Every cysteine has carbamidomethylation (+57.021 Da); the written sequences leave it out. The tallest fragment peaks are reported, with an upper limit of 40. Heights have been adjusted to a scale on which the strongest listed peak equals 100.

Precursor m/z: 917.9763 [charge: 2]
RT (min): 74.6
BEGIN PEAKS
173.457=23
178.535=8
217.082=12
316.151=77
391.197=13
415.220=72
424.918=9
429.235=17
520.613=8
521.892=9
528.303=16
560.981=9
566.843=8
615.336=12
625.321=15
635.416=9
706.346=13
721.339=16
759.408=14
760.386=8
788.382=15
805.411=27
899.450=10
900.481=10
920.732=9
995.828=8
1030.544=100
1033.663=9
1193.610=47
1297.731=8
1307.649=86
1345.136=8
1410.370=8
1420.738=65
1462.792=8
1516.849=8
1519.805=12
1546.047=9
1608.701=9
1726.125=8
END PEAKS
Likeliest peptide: TDVVINYLPVGSEEATK
Match confidence: 0.90
Other possibilities: n/a
Modified residues: none | Elemental formula: C81H131N19O29 | Calculated monoisotopic mass: 1833.9360 Da | Precursor mass error: +1.1 ppm | Share of listed intensity explained: 71% | Cleavages seen: 7 of 16 | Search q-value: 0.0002 | From protein: Myo-inositol-1-phosphate synthase family protein (cbdbA943, A0A916NZD4) | Residues: 127-143 | Protein's organism: Dehalococcoides mccartyi | Observed mass: 1833.938 Da
Peak identities: [(1030.544, "y10"), (1307.649, "y12"), (316.151, "b3"), (415.220, "b4"), (1420.738, "y13"), (1193.610, "y11"), (805.411, "b7"), (528.303, "b5"), (721.339, "y7"), (788.382, "b7-NH3"), (625.321, "b6-NH3"), (391.197, "int(INY)"), (217.082, "b2"), (1519.805, "y14"), (899.450, "y9-H2O"), (900.481, "b8-H2O")]

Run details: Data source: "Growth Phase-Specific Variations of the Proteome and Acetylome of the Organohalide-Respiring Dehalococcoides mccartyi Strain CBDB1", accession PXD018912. Source organism: Dehalococcoides mccartyi CBDB1. Conditions of this sample: strain: CBDB1; material: cells; medium: carbonate-buffered synthetic medium with acetate, hydrogen and 1,2,3-trichlorobenzene. The digestion used trypsin.